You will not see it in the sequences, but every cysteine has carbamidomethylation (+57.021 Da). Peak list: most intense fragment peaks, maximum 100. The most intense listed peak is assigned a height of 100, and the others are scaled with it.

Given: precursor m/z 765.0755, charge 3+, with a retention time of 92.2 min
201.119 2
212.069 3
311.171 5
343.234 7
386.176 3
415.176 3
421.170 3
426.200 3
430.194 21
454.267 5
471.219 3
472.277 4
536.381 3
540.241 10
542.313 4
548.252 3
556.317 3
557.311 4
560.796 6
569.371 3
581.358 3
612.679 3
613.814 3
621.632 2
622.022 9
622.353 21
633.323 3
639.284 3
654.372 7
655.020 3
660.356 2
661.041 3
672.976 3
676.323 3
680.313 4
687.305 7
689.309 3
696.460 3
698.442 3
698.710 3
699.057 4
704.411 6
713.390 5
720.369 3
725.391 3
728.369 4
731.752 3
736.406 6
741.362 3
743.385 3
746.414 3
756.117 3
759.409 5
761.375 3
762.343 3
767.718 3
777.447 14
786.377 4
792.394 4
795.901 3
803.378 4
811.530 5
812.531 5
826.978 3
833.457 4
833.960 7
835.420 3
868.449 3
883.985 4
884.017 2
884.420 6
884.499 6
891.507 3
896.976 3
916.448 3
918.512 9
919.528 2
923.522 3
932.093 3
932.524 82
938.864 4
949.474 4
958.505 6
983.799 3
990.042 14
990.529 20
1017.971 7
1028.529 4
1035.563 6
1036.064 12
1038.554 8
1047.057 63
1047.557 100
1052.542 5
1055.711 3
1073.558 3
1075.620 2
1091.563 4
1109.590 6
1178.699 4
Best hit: SINDPNVFVMDHLLLLEPVK
Estimated probability: 99%
Other candidates: nothing close
Modifications: none
Formula: C105H169N25O30S
Precursor mass error: -6.2 ppm
Matched intensity: 52%
Neutral mass: 2292.205 Da
Specificity: one end was not made by the enzyme
Order not shown by the fragments: S1-I2, F8-V9, M10-L13, P18-K20
Matched peaks:
PNV internal 311.171
y3 343.234
DPNV internal 426.200
b4 430.194
y4-H2O 454.267
y4 472.277
PNVFV internal 557.311
y11++ 654.372
y17+++ 660.356
y6 698.442
p-NH3+++ 759.409
y13++ 777.447
y7 811.530
y7 isotope 812.531
y14++ 826.978
y15++ 883.985
y16-H2O++ 923.522
y16++ 932.524
y17++ 990.042
y18-NH3++ 1038.554
y18++ 1047.057
y18++ isotope 1047.557

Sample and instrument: Species of origin: Adineta vaga. Conditions of this sample: material: whole animal soluble protein extract. Proteins were cut into peptides with trypsin. Measurements were performed with timsTOF Pro as the instrument.